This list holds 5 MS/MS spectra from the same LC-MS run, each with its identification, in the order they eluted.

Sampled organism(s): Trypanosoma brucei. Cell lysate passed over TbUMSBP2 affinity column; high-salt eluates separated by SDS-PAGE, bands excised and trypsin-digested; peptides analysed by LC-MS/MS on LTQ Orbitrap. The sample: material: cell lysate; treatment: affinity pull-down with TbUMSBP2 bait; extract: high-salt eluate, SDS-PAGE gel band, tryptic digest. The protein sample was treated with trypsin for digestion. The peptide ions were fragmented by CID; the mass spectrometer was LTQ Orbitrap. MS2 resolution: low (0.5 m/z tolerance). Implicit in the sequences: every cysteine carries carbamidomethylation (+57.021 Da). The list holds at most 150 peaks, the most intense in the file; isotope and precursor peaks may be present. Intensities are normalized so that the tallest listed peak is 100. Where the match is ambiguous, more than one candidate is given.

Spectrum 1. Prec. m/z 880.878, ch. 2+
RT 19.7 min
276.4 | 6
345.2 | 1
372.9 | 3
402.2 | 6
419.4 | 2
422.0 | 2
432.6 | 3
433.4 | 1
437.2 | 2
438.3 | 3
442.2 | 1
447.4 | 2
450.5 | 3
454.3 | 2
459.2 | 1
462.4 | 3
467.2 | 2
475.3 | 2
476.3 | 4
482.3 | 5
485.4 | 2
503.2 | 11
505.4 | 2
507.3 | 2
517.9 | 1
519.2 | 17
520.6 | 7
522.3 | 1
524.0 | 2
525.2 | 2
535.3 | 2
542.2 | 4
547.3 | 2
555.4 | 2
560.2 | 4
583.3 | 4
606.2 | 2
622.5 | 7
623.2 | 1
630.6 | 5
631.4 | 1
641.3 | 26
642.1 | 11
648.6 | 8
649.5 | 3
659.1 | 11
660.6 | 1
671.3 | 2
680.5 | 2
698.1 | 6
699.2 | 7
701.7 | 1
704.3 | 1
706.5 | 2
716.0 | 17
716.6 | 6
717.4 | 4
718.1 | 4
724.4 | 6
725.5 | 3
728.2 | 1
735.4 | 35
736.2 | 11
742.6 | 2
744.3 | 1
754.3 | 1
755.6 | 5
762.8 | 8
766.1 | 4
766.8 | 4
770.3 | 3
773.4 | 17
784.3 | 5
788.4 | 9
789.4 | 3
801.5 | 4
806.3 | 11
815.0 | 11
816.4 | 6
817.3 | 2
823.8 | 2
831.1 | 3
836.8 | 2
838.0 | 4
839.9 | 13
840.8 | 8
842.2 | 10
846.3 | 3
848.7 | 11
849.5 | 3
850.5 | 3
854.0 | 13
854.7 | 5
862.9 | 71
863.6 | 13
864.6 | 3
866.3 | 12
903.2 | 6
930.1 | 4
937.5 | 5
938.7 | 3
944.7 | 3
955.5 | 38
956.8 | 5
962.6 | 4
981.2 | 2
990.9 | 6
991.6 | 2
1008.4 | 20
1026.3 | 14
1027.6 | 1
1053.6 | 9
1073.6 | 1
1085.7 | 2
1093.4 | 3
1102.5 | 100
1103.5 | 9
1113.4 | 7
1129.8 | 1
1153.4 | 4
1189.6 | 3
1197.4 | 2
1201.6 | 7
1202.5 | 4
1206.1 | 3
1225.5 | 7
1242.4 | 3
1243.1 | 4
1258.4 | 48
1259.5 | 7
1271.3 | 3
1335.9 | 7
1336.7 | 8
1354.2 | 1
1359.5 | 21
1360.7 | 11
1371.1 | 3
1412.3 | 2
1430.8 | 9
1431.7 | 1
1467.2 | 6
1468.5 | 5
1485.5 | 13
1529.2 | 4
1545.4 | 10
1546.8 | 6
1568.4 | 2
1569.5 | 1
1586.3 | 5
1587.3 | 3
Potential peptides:
#1 NTDATGVM[+15.9949]GYSEENTR - firm
Intensity explained: 50%
Bond coverage: 11 of 15
From protein: MYND-type domain-containing protein (Tb07.21H15.320, Q57XS7)
Taxon: Trypanosoma brucei
Assigned peaks:
402.2: b_4
475.3: a_5
503.2: b_5
519.2: y_4
542.2: b_6-18
560.2: b_6
641.3: b_7-18
659.1: b_7
716.0: y_13(2+)
735.4: y_6
736.2: y_6+i
773.4: y_14(2+)
788.4: b_8-18
806.3: b_8
815.0: y_15-18(2+)
846.3: b_9-17
955.5: y_8
1008.4: b_10-18
1026.3: b_10
1102.5: y_9
1103.5: y_9+i
1113.4: b_11
1201.6: y_10
1202.5: y_10+i
1225.5: b_12-17
1242.4: b_12
1258.4: y_11
1259.5: y_11+i
1359.5: y_12
1360.7: y_12+i
1430.8: y_13
1431.7: y_13+i
1468.5: b_14-17
1485.5: b_14

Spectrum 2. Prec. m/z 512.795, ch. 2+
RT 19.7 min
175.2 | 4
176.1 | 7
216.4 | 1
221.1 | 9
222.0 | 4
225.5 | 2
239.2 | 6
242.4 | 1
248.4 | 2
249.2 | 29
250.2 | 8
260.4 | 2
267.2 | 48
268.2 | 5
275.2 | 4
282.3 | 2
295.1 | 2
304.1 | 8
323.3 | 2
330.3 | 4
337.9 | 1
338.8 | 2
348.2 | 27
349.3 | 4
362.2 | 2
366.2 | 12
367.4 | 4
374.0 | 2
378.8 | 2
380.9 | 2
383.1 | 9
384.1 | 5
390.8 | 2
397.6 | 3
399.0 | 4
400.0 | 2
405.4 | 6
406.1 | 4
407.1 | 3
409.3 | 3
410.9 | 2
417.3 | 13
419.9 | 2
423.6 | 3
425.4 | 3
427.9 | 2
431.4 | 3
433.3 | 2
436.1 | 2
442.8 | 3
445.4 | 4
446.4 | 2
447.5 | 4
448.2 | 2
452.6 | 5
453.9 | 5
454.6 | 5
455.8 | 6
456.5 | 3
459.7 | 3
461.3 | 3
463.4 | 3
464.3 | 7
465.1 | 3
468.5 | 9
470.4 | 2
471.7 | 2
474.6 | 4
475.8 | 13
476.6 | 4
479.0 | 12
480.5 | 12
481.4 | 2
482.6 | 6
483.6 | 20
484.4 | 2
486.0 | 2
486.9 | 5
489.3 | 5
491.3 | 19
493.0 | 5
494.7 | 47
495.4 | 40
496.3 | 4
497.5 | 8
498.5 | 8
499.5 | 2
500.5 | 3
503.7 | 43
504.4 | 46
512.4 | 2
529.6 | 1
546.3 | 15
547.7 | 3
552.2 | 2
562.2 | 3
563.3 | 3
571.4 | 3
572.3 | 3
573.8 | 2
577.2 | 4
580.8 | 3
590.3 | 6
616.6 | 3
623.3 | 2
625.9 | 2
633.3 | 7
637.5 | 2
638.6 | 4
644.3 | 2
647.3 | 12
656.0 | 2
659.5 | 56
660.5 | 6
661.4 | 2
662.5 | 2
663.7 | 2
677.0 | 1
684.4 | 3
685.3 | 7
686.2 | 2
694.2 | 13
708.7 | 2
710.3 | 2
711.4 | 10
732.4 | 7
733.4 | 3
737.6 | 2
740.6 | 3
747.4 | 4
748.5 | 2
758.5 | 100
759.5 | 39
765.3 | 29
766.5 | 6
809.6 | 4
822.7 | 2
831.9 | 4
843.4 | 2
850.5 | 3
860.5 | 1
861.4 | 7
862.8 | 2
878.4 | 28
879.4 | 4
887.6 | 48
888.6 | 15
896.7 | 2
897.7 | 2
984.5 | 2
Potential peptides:
#1 HEVITNAIK - firm
Intensity explained: 47%
Bond coverage: 7 of 8
From protein: Nucleosome assembly protein (TB927.1.2210, Q4GZ00)
Taxon: Trypanosoma brucei
Assigned peaks:
249.2: b_2-18
267.2: b_2
348.2: b_3-18
366.2: b_3
367.4: b_3+i
461.3: b_4-18
479.0: b_4
503.7: precursor-18(2+)
546.3: y_5
659.5: y_6
660.5: y_6+i
694.2: b_6
747.4: b_7-18
758.5: y_7
759.5: y_7+i
765.3: b_7
766.5: b_7+i
861.4: b_8-17
878.4: b_8
879.4: b_8+i
887.6: y_8
888.6: y_8+i

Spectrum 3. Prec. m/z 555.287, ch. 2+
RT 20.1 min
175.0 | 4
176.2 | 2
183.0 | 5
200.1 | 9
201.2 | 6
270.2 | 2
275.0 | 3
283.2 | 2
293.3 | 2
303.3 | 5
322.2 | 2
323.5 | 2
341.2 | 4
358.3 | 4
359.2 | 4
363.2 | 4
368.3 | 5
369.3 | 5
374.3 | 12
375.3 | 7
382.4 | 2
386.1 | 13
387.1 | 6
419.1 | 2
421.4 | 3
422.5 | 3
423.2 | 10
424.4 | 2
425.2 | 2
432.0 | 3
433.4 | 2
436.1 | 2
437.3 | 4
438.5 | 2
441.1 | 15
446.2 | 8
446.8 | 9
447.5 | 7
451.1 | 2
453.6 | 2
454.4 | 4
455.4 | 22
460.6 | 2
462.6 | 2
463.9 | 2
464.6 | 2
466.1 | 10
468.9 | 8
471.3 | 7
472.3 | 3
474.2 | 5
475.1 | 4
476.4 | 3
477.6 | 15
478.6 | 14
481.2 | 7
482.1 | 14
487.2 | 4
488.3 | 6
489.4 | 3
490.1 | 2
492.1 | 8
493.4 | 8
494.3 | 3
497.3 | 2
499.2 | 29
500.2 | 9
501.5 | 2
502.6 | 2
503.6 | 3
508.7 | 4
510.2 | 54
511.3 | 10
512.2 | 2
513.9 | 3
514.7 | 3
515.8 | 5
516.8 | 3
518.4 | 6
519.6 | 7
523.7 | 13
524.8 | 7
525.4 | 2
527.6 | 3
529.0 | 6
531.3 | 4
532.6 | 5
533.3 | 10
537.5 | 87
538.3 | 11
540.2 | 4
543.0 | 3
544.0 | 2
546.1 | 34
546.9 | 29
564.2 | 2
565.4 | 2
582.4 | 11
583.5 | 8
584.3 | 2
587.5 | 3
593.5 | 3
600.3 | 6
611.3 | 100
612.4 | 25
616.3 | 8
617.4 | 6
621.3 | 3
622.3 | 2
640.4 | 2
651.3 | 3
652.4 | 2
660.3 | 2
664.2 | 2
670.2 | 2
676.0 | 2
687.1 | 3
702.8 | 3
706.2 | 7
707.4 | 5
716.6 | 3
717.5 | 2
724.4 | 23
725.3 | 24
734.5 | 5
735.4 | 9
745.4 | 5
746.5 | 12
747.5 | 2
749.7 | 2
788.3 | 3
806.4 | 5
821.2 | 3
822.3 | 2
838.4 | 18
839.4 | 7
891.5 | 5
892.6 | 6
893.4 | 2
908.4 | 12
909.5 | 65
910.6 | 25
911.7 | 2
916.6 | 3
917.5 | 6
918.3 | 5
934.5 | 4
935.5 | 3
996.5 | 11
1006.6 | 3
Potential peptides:
#1 ISANLTSTM[+15.9949]R - firm
Intensity explained: 40%
Bond coverage: 9 of 9
From protein: META domain containing protein (Tb05.3C6.230, Q582E3)
Taxon: Trypanosoma brucei
Assigned peaks:
175.0: y_1
322.2: y_2
368.3: b_4-18
386.1: b_4
423.2: y_3
455.4: y_8(2+)
499.2: b_5 or y_9(2+)
510.2: y_4
511.3: y_4+i
546.1: precursor-18(2+)
582.4: b_6-18
600.3: b_6
611.3: y_5
612.4: y_5+i
724.4: y_6
838.4: y_7
839.4: y_7+i
909.5: y_8
910.6: y_8+i
917.5: b_9-18
996.5: y_9

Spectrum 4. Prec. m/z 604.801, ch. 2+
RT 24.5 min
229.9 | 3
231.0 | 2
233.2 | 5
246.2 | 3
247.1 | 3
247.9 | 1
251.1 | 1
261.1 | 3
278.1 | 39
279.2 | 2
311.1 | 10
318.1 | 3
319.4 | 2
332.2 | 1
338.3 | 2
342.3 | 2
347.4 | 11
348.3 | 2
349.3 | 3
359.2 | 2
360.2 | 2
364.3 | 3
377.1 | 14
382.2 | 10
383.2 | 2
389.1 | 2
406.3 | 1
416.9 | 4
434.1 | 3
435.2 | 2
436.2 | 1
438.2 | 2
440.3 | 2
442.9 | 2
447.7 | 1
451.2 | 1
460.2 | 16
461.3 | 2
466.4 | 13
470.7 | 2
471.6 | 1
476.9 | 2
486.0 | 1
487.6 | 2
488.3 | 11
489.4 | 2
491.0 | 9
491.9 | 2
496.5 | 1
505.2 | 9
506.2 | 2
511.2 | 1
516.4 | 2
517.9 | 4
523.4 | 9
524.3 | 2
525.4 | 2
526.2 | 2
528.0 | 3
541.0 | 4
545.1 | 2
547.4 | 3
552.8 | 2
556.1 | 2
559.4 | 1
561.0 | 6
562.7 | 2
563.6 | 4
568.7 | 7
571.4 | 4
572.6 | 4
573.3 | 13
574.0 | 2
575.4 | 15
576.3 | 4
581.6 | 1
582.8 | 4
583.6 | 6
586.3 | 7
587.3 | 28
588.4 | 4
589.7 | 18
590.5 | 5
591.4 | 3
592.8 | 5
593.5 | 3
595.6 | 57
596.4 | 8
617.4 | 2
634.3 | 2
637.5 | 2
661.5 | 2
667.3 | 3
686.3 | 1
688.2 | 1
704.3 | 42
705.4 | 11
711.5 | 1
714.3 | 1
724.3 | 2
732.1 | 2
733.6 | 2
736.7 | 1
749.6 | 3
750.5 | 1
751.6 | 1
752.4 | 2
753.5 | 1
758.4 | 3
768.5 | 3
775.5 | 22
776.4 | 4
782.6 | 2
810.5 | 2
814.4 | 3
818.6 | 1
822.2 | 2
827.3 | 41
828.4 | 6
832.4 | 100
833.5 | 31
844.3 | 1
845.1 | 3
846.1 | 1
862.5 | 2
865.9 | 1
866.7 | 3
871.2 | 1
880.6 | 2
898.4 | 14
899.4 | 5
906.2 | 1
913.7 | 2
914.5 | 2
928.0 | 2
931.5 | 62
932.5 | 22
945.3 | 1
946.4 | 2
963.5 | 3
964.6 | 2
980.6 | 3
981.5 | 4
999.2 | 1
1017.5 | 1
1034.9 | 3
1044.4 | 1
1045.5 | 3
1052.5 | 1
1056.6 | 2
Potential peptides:
#1 YNVGAEDLTAR - firm
Intensity explained: 56%
Bond coverage: 9 of 10
From protein: Acid phosphatase, putative (Tb10.6k15.3720, Q38AR1)
Taxon: Trypanosoma brucei
Assigned peaks:
246.2: y_2
261.1: b_2-17
278.1: b_2
347.4: y_3
359.2: b_3-18
377.1: b_3
460.2: y_4
461.3: y_4+i
466.4: y_9(2+)
488.3: b_5-17
489.4: b_5-17+i
505.2: b_5
506.2: b_5+i
523.4: y_10(2+)
575.4: y_5
576.3: y_5+i
595.6: precursor-18(2+)
704.3: y_6
705.4: y_6+i
775.5: y_7
776.4: y_7+i
814.4: y_8-18
832.4: y_8
833.5: y_8+i
862.5: b_8
914.5: y_9-17
931.5: y_9
932.5: y_9+i
963.5: b_9
964.6: b_9+i
1045.5: y_10

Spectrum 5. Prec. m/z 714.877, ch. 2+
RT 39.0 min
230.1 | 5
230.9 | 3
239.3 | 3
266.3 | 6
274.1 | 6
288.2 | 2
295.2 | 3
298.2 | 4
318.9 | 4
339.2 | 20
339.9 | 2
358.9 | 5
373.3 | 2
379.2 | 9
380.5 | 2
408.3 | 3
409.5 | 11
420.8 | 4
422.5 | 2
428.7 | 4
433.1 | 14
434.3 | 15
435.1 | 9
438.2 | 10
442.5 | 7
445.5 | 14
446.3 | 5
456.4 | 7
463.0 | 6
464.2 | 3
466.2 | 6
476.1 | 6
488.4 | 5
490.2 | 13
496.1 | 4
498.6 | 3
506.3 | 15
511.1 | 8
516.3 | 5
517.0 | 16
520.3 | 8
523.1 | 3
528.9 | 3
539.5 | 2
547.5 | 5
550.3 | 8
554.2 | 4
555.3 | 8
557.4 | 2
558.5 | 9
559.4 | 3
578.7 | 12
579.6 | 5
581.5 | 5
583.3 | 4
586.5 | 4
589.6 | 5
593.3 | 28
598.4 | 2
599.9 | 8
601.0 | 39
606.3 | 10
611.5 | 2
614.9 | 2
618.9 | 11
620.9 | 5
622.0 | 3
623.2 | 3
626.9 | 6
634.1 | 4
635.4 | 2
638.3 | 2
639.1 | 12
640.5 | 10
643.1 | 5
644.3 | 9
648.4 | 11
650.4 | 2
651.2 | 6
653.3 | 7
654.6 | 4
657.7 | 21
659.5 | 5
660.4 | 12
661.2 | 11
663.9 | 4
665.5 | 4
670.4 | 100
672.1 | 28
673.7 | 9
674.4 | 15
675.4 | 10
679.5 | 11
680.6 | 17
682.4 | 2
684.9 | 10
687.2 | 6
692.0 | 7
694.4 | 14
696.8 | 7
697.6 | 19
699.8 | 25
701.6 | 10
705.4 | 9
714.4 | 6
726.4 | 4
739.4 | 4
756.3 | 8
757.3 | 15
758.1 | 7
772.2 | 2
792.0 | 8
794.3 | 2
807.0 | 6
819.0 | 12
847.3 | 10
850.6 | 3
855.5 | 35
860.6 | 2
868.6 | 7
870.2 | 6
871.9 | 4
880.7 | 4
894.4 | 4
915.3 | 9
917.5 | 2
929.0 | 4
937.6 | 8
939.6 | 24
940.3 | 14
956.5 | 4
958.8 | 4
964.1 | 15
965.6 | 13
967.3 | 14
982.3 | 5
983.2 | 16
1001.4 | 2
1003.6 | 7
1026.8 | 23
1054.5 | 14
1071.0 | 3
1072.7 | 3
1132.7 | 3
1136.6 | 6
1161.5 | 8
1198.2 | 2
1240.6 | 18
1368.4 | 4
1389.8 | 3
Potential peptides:
#1 CLESPGLLIAGEVA - good
Intensity explained: 10%
Bond coverage: 6 of 13
From protein: Dihydrolipoamide acetyltransferase component of pyruvate dehydrogenase complex (Tb05.45E22.630, Q57Z16)
Taxon: Trypanosoma brucei
Assigned peaks:
274.1: b_2
490.2: b_4
644.3: b_6
672.1: y_7
757.3: b_7
758.1: b_7+i
939.6: y_10
1054.5: b_10
1240.6: b_12